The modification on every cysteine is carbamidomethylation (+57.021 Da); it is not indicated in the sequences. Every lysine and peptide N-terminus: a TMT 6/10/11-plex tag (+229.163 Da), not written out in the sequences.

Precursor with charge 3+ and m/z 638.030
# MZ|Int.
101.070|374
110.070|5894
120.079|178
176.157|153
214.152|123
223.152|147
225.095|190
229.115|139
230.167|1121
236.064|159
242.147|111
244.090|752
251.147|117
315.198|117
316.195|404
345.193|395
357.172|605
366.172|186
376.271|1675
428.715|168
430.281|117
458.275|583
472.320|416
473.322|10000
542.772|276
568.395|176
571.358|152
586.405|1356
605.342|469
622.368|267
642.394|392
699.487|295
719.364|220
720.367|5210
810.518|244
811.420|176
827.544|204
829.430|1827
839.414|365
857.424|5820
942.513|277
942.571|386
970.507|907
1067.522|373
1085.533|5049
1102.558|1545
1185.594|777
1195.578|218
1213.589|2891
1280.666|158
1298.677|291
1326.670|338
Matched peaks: 101.070 = immonium Q; 110.070 = immonium H; 120.079 = immonium F; 214.152 = int. QI-28; 223.152 = int. HI-28; 229.115 = int. ID; 230.167 = intact tag; 242.147 = int. QI; 244.090 = int. DQ; 251.147 = int. HI; 345.193 = b1; 357.172 = int. IDQ; 366.172 = int. DHI; 376.271 = y1; 430.281 = a2; 458.275 = b2; 473.322 = y2; 568.395 = y3-18; 586.405 = y3; 605.342 = b3; 699.487 = y4; 720.367 = b4; 810.518 = y5-17; 827.544 = y5; 829.430 = a5; 839.414 = b5-18; 857.424 = b5; 942.513 = a6; 942.571 = y6; 970.507 = b6; 1067.522 = b7-18; 1085.533 = b7; 1185.594 = a8; 1195.578 = b8-18; 1213.589 = b8; 1298.677 = a9; 1326.670 = b9
Peptide: DIFDHIDQIIPK
Conf.: confident, 99%
Other candidates: none
Calculated mass: 1911.0871 Da
Explained intensity: 91%
Cleavages seen: 11 of 11
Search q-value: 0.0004
Protein: Serine aminopeptidase S33 domain-containing protein (NEMVEDRAFT_v1g195674, A7T3M9)
Residues: 102-113
Precursor neutral mass: 1911.068 Da

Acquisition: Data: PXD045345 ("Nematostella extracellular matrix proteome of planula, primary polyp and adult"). The sample under study is from Nematostella vectensis. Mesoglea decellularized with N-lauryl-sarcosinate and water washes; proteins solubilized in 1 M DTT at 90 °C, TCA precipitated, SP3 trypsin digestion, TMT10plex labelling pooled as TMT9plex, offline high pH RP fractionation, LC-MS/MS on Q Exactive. Sample conditions: material: decellularized mesoglea (extracellular matrix). Digestion protease: trypsin. Acquisition was done on Q Exactive.